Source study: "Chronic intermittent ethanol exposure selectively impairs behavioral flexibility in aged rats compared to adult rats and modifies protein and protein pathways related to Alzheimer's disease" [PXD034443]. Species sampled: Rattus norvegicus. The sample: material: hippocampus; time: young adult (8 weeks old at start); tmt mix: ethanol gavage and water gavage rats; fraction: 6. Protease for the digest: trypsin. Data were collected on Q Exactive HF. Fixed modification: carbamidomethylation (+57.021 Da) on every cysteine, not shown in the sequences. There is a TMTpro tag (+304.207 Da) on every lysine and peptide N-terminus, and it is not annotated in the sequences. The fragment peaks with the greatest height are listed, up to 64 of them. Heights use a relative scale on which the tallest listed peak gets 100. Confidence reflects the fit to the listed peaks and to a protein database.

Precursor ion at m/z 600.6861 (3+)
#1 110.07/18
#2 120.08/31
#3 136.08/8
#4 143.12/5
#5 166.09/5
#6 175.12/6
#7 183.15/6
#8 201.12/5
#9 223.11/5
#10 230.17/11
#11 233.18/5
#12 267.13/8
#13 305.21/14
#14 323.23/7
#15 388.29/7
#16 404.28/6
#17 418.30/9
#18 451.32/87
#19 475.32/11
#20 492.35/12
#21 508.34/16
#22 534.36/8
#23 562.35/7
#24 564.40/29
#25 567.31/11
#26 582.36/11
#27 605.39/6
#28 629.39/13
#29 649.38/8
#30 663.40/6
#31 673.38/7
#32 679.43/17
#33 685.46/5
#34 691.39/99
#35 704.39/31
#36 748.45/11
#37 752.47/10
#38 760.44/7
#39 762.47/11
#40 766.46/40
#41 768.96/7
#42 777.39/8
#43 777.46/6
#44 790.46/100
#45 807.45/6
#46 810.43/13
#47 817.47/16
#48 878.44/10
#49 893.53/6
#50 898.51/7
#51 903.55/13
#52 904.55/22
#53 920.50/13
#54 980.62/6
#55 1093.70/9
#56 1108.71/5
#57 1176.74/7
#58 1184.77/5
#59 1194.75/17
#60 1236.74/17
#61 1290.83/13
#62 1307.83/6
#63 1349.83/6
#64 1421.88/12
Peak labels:
y1 451.32
y2 564.40
y3 679.43
y4 766.46
b1 418.30
b2 475.32
b3 562.35
b4 691.39
b5 790.46
b6 903.55
y4-18 748.45
b4-18 673.38
a3 534.36
a4 663.40
a5 762.47
intact tag 305.21
Likeliest peptide: LGSEVLMSDLK
Confidence: high, 99%
Next best: none close
PTMs: only the fixed ones | Molecular formula: C67[13C]14H140N14[15N]4O24S | Calculated mass: 1799.0360 Da | Precursor error: +0.3 ppm | Intensity explained: 49% | Backbone bonds with an ion: 10 of 10 | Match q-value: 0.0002 | Protein match: SLIT and NTRK-like family, member 1 (Slitrk1, D3Z8D8) | Location: 547-557 | Protein's organism: Rattus norvegicus | Neutral mass: 1799.036 Da | Residues the ladder does not order: none